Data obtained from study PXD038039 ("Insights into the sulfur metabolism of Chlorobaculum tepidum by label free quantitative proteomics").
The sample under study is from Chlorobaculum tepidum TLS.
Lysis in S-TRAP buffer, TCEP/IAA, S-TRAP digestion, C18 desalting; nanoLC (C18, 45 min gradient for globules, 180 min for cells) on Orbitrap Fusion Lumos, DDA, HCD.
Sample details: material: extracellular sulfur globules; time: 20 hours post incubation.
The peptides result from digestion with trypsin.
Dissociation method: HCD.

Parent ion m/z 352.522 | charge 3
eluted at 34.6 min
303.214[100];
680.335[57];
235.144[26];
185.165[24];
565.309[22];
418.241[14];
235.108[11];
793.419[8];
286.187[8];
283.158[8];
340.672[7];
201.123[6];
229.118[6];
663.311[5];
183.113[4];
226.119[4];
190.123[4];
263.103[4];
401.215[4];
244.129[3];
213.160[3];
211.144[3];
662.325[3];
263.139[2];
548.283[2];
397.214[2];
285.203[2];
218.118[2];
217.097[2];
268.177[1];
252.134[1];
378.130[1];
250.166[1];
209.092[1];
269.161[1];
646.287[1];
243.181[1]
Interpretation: YVIDFDKR [secure]
Elemental formula: C49H74N12O14
Calculated mass: 1054.5447 Da
Intensity explained: 92%
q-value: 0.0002
Taxon: Chlorobaculum tepidum
Precursor neutral mass: 1054.544 Da
Order not fixed by the main ion series: Y1-V2, K7-R8
Annotated peaks: 303.214 y2, 680.335 y5, 235.144 a2, 185.165 VI-CO internal, 565.309 y4, 418.241 y3, 235.108 DF-CO internal, 793.419 y6, 286.187 y2-NH3, 283.158 y4++, 340.672 y5++, 201.123 ID-CO internal, 229.118 ID internal, 663.311 y5-NH3, 263.103 DF internal, 401.215 y3-NH3, 244.129 DK internal, 213.160 VI internal, 662.325 y5-H2O, 263.139 b2, 548.283 y4-NH3, 397.214 y6++, 285.203 y2-H2O, 378.130 DFD internal